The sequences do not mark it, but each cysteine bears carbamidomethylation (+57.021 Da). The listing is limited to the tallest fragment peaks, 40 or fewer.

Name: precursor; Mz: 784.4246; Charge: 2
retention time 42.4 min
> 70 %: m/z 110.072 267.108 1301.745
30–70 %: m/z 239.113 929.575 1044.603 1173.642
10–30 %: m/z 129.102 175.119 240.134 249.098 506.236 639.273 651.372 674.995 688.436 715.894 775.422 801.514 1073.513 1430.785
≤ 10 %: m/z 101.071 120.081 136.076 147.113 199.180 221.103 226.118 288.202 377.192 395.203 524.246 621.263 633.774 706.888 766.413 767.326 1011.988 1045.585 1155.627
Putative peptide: HEKEDGAISTIVLR, 0.99
PTMs: none | Elemental formula: C67H114N20O23 | Monoisotopic mass: 1566.8366 Da | Mass error: -1.2 ppm | Explained intensity: 83% | Cleavages seen: 9 of 13 | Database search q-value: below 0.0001 | Protein: T-complex protein 1 subunit theta (CCT8, P50990) | Location: 365-378 | Species: Homo sapiens | Order not fixed by the main ion series: G6-A7, S9-V12
Fragment annotation: 175.12 (y1) | 288.20 (y2) | 688.44 (y6) | 801.51 (y7) | 929.58 (y9) | 1044.60 (y10) | 1173.64 (y11) | 1301.75 (y12) | 651.37 (y12 2+) | 1430.79 (y13) | 715.89 (y13 2+) | 267.11 (b2) | 395.20 (b3) | 524.25 (b4) | 639.27 (b5) | 767.33 (b7) | 1155.63 (y11-H2O) | 706.89 (y13-H2O 2+) | 249.10 (b2-H2O) | 377.19 (b3-H2O) | 506.24 (b4-H2O) | 621.26 (b5-H2O) | 239.11 (a2) | 775.42 (precursor-H2O 2+) | 110.07 (imm. H)

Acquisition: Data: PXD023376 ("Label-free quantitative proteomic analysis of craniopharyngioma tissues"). Origin (species): Homo sapiens. Sample conditions: material: tumor tissue; clinical group: adamantinomatous craniopharyngioma. Protein digestion was performed with trypsin. Precursors were fragmented using HCD; instrument: Q Exactive Plus.